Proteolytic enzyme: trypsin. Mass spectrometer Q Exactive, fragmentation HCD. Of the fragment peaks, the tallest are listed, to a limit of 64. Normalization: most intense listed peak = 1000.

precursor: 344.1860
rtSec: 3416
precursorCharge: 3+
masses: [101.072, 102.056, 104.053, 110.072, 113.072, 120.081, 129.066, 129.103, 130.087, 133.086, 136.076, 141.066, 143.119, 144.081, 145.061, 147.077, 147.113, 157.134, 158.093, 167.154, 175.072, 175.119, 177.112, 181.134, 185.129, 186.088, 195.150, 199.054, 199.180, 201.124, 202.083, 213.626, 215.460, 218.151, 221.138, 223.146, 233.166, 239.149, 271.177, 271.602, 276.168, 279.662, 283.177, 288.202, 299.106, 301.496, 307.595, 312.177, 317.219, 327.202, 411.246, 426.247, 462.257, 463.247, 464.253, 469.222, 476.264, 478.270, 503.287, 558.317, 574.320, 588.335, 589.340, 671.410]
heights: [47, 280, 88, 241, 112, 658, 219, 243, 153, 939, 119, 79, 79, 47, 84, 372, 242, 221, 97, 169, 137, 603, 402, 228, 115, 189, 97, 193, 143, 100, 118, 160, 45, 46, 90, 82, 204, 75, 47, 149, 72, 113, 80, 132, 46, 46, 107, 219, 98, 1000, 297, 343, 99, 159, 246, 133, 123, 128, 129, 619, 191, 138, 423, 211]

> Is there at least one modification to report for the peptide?
None.

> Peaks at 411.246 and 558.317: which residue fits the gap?
The spacing of 147.071 matches phenylalanine (F), whose residue mass is 147.068.

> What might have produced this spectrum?
SSGGALFVHR
Reliability: confident, 99%

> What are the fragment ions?
110.072 is Imm-H | 120.081 is Imm-F | 147.077 is a(2) | 158.093 is y(1)-NH3 | 175.072 is b(2) | 175.119 is y(1) | 186.088 is int. GGA | 202.083 is int. SGG | 279.662 is y(4) 2+ | 312.177 is y(2) | 411.246 is y(3) | 558.317 is y(4)